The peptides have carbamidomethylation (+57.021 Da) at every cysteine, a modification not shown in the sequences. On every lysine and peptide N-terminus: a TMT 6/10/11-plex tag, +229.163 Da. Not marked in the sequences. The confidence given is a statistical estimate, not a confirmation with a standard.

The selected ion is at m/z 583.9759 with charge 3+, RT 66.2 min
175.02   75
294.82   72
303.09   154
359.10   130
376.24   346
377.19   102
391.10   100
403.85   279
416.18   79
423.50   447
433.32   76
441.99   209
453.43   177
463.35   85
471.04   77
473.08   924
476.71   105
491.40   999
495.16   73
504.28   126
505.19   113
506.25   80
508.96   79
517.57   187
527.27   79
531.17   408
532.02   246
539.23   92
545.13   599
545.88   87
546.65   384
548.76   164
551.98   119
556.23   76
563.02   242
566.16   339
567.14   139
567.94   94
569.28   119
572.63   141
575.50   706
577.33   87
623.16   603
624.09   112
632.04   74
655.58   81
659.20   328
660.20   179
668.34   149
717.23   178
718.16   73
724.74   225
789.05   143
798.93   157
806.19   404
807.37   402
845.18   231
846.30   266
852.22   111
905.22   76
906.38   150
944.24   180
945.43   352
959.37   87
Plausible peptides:
1. NFPEQVFQDLQR (99%)
Modifications: only the fixed ones; Elemental formula: C76[13C]4H121N20[15N]O23; Calculated mass: 1748.9049 Da; Intensity explained: 40%; Bonds covered: 9 of 11; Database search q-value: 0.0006; Source protein: Microtubule-actin cross-linking factor 1, isoforms 6/7 (MACF1, O94854); Protein's organism: Homo sapiens; Order not shown by the fragments: N1-F2, P3-E4
Fragment matches: b2+ at 491.40, b6++ or b2-H2O+ at 473.08, y4+ at 531.17, y6+ at 806.19, b7++ at 546.65, y5+ at 659.20, y6++ at 403.85, b5+ at 845.18, b10++ at 724.74, y8++ at 517.57, b6+ at 944.24, y5+ 13C at 660.20, b4+ at 717.23, y7++ at 453.43, y2+ at 303.09, y3+ at 416.18, y7+ at 905.22, y1+ at 175.02, b4+ 13C at 718.16

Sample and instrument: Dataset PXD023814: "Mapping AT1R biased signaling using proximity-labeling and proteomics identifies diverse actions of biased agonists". The specimen is from Homo sapiens. The study maps proteins near the angiotensin II type 1 receptor (AT1R) after stimulation with six ligands of different bias (full agonist, partial agonist, G protein-biased and beta-arrestin-biased agonists) at 90 s, 10 min and 60 min, using APEX peroxidase proximity labeling in receptor-overexpressing cells. Biotinylated proteins were enriched and quantified by multiplexed TMT proteomics, with four independent experiments per time point. Experimental condition: material: cells (streptavidin-enriched proximity-labeled proteins); genotype: doxycycline-inducible AT1R-APEX overexpression; extract: biotin-streptavidin enrichment; method: TMT multiplexed labeling, Orbitrap. The proteins had been digested by trypsin. The data were collected using CID fragmentation. Fragment masses are of low resolution, good to about 0.5 m/z.